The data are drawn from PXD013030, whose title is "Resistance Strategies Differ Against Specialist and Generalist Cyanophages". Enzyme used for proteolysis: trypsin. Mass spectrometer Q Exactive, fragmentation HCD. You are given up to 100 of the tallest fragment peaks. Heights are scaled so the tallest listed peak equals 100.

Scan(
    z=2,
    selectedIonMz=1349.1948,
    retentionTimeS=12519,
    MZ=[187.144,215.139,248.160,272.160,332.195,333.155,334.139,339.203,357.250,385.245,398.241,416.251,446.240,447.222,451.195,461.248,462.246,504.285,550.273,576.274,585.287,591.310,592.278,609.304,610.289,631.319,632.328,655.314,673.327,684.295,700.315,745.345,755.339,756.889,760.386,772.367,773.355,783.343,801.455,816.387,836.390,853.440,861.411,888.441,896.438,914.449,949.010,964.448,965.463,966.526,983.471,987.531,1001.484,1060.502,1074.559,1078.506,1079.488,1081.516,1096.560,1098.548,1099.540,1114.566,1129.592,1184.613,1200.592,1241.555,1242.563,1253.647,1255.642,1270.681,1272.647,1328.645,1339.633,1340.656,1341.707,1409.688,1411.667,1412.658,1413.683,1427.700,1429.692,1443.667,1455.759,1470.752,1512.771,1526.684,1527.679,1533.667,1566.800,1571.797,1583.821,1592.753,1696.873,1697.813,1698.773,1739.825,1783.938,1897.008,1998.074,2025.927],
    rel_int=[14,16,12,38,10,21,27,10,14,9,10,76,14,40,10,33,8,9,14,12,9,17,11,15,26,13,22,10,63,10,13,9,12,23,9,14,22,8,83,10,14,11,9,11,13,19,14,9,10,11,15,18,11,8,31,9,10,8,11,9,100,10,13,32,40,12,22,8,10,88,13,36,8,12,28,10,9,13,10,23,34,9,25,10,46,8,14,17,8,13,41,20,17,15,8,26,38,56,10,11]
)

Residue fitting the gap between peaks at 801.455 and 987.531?
Measured gap 186.076 versus residue mass 186.079: a match to tryptophan (W).

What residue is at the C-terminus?
Arginine, written R.

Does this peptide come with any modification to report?
No modification to report.

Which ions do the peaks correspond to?
| m/z | ion |
|---|---|
| 504.285 | y4 |
| 591.310 | y5 +S |
| 801.455 | y7 +PI |
| 987.531 | y8 +W |
| 1074.559 | y9 +S |
| 1270.681 | y11 +PV |
| 1341.707 | y12 +A |
| 1455.759 | y13 +N |
| 1583.821 | y14 +Q |
| 1783.938 | y16 +SI |
| 1897.008 | y17 +L |
| 949.010 | y17++ |
| 1998.074 | y18 +T |
| 1184.613 | y22++ |
| 215.139 | b2 +IT |
| 700.315 | b7 |
| 914.449 | b9 +TL |
| 1001.484 | b10 +S |
| 1114.566 | b11 +I |
| 1427.700 | b14 +QNA |
| 1253.647 | y11-NH3 |
| 1566.800 | y14-NH3 |
| 896.438 | b9-H2O |
| 983.471 | b10-H2O |
| 1096.560 | b11-H2O |
| 1339.633 | b13-NH3 |
| 1409.688 | b14-H2O |
| 187.144 | a2 |
| 585.287 | internal-PGSETL |

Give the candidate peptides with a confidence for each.
ITDPGSETLSIQNAPVSWPISSLER, 0.99